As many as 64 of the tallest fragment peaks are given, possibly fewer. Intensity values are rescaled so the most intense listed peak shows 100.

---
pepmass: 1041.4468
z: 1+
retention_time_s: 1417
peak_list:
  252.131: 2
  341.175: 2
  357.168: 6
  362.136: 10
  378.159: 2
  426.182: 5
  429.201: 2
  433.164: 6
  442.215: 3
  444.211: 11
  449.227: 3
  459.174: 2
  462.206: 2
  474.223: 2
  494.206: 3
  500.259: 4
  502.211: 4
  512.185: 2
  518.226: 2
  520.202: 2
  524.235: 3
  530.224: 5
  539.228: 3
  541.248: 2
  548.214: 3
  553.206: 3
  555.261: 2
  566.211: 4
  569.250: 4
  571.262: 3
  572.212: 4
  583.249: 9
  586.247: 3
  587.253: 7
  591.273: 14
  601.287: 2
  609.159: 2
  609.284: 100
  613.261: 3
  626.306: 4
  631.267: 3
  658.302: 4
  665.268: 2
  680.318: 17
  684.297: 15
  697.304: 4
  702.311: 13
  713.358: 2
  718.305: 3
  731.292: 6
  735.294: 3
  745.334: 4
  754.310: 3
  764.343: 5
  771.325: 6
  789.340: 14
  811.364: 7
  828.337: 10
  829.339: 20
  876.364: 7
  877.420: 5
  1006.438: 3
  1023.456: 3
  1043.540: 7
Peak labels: 609.284 y6, 680.318 y7 +A, 811.364 y8 +M, 362.136 b3 +TEM, 433.164 b4 +A, 530.224 b5 +P, 631.267 b6 +T, 702.311 b7 +A, 789.340 b8 +S, 876.364 b9 +S, 591.273 y6-18, 613.261 b6-18, 684.297 b7-18, 771.325 b8-18, 1023.456 precursor-18, 341.175 APTA internal, 444.211 PTASS internal
Suggested sequence: TEMAPTASSF
Reliability: confident
Molecular formula: C44H68N10O17S; Precursor mass error: -8.6 ppm; Backbone bonds with an ion: 8 of 9; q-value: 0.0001

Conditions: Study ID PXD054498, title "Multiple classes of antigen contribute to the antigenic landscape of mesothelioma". The biological material was derived from Homo sapiens. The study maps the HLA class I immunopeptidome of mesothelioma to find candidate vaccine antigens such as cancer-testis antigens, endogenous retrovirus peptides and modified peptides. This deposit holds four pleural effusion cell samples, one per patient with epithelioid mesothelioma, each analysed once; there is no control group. Sample conditions: material: pleural effusion cells; clinical group: epithelioid malignant pleural mesothelioma; extract: HLA class I peptides (W6/32 immunoprecipitation). These peptides were analyzed without prior protease digestion. The experiment used Bruker Daltonics timsTOF series as its mass spectrometer.